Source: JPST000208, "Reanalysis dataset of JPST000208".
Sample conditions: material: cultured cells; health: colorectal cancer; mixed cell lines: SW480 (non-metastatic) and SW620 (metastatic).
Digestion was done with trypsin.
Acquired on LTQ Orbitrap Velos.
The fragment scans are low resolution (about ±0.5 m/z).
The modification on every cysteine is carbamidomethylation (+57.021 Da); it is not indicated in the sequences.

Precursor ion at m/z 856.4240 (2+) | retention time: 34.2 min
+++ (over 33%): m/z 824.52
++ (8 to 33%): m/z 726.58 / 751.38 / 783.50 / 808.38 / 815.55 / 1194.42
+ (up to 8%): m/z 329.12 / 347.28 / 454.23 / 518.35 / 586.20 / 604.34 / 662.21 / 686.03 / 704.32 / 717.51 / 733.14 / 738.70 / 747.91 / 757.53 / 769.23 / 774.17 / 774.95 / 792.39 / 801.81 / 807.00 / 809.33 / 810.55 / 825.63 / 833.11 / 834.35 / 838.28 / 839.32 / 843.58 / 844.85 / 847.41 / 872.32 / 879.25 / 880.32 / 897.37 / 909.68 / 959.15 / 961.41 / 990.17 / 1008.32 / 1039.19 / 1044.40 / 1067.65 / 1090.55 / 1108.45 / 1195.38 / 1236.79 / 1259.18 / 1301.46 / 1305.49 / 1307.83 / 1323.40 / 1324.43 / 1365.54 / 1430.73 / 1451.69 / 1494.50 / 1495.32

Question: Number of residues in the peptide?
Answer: The peptide is 13 residues long.

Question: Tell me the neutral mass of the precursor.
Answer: 1710.833 Da, obtained as 2 × (m/z − 1.00728).

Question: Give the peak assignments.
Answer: {"y6+": 751.38, "y7+ +K": 879.25, "y8+ +E": 1008.32, "y9+ +W": 1194.42, "y10+ +E": 1323.40, "y11+ +K": 1451.69, "y11++": 726.58, "b6+": 833.11, "b10+": 1365.54, "b11+ +E": 1494.50, "y10-H2O+": 1305.49, "p-H2O++": 847.41, "y7+ isotope": 880.32, "y9+ isotope": 1195.38, "y10+ isotope": 1324.43, "b11+ isotope": 1495.32}

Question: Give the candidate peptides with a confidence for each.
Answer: M[+15.9949]LKEWEKFQEEAK [near certain]

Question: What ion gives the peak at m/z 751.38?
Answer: The signal at m/z 751.38 is annotated y6+: the last 6 residues (FQEEAK), charge 1+.

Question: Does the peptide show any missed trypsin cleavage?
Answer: missed=2; after K3 and K7.

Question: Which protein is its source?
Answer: Threonine--tRNA ligase 1, cytoplasmic (TARS1, P26639), residues 307 to 319.